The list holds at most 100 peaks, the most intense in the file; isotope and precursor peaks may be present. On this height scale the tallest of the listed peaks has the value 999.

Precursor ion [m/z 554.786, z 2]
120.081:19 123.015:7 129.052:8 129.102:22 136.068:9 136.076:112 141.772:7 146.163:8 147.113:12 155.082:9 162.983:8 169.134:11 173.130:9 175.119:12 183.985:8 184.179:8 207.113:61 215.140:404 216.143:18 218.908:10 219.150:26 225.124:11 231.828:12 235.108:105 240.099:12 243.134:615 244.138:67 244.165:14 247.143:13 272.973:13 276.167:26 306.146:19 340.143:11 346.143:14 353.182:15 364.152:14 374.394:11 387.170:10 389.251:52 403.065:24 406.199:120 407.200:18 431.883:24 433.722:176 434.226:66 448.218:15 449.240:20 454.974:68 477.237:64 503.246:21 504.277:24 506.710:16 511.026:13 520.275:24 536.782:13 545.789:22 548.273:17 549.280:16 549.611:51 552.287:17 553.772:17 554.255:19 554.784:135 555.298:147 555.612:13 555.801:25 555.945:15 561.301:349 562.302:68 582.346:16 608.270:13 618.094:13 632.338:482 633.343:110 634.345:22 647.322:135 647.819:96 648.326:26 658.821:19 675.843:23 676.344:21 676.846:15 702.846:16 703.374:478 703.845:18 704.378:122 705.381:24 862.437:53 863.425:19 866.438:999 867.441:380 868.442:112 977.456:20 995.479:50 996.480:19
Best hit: LEYAAGDITR, confident, 99%
Elemental formula: C48H77N13O17; Calculated mass: 1107.5560 Da; Explained intensity: 80%; Protein match: PiggyBac transposable element-derived protein 1 (PGBD1, Q96JS3); Species: Homo sapiens; Precursor neutral mass: 1107.557 Da
Fragment assignments: y8 at 866.438 | b2 at 243.134 | y6 at 632.338 | y7 at 703.374 | a2 at 215.140 | y8 iso1 at 867.441 | y5 at 561.301 | y8++ at 433.722 | parent++ at 554.784 | y7 iso1 at 704.378 | b3 at 406.199 | immonium Y at 136.076 | y8 iso2 at 868.442 | y6 iso1 at 633.343 | internal-YA at 235.108 | y5 iso1 at 562.302 | b2 iso1 at 244.138 | y8++ iso1 at 434.226 | b4 at 477.237 | internal-YA-CO at 207.113 | y3 at 389.251 | y9 at 995.479 | y2 at 276.167 | y7 iso2 at 705.381 | a5 at 520.275 | y4 at 504.277 | y6 iso2 at 634.345 | a4 at 449.240 | y9 iso1 at 996.480 | internal-YAA at 306.146 | b3 iso1 at 407.200 | a2 iso1 at 216.143 | b5 at 548.273 | internal-EYA-H2O at 346.143 | internal-EYA at 364.152 | y1 at 175.119 | b2-H2O at 225.124

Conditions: Organism of origin: Homo sapiens. Fragmentation by HCD.